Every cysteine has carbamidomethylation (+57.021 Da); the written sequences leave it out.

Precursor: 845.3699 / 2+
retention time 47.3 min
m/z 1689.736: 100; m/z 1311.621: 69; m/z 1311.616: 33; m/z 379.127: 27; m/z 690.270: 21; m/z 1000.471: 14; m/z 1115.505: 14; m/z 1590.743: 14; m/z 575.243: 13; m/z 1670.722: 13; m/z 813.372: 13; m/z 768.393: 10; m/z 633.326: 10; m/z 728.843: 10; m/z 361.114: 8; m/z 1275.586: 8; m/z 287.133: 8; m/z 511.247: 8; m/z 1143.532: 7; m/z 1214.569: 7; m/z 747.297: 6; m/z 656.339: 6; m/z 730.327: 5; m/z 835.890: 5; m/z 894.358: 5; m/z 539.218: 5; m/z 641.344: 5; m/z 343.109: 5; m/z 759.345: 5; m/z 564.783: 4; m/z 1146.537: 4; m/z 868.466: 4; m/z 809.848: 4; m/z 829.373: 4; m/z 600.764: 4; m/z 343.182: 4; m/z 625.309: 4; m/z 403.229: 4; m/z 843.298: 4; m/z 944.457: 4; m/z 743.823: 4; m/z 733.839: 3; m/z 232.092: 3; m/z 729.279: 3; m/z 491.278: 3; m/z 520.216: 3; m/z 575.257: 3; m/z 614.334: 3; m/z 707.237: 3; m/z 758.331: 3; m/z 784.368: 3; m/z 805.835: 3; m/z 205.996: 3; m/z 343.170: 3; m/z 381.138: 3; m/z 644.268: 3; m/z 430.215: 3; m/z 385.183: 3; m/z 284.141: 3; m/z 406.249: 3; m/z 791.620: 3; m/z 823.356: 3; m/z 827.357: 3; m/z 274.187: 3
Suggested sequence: SSGM[Oxidation]PVDGFYTEEVR - 0.99
Modified residues: oxidation on M4
Chemical formula: C72H108N18O27S
Intensity explained: 58%
Bond coverage: 10 of 14
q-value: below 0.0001
Species: Bos taurus
Stretches of unproven order: S1-G3, T11-E12, V14-R15
Marked peaks: 274.187 -> y2; 403.229 -> y3; 633.326 -> y5; 1000.471 -> y8; 1115.505 -> y9; 1214.569 -> y10; 1311.621 -> y11; 232.092 -> b3; 379.127 -> b4; 575.243 -> b6; 690.270 -> b7; 747.297 -> b8; 894.358 -> b9; 361.114 -> b4-H2O; 511.247 -> b6-CH4SO; 729.279 -> b8-H2O; 813.372 -> prec-CH4SO 2+; 1689.736 -> prec

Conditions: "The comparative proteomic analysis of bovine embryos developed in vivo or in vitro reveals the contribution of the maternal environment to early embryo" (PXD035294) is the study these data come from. Organism(s): Bos taurus. Sample details: material: pool of 4 embryos; time: 4-6 cell stage. Digestion was done with trypsin. MS/MS acquired on timsTOF.